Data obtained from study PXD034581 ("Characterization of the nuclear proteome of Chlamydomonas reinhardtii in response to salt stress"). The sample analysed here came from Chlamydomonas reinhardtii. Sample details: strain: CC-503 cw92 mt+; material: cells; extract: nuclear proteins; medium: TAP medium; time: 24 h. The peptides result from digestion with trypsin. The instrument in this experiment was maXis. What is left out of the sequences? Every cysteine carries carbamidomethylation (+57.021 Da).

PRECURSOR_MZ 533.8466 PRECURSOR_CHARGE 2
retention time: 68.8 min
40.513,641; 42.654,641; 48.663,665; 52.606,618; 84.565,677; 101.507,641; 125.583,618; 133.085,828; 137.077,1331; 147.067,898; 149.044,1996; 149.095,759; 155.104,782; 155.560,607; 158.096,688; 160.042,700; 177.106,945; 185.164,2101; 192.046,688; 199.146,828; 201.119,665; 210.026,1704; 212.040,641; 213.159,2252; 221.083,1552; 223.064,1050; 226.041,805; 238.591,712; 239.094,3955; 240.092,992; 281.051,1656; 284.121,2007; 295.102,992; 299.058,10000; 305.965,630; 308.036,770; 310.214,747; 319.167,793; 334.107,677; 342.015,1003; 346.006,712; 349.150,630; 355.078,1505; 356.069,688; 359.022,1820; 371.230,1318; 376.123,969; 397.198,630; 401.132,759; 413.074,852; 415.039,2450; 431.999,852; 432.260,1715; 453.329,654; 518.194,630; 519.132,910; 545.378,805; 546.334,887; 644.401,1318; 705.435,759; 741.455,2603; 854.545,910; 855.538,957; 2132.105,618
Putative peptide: LVLPVLLSGR
Conf.: 0.90
Runners-up: nothing close
Modifications: none
Formula: C50H91N13O12
Theoretical neutral mass: 1065.6910 Da
Backbone bonds with an ion: 5 of 9
Protein match: ATP-dependent RNA helicase (CHLRE_03g188550v5, A0A2K3DY69)
Neutral mass: 1065.679 Da
Order not shown by the fragments: L1-V2, V5-L6, S8-R10
Peak identities: a2 185.164 | b2 213.159 | y3 319.167 | y7²⁺ 371.230 | y4 432.260 | y6 644.401 | y7 741.455 | y8 854.545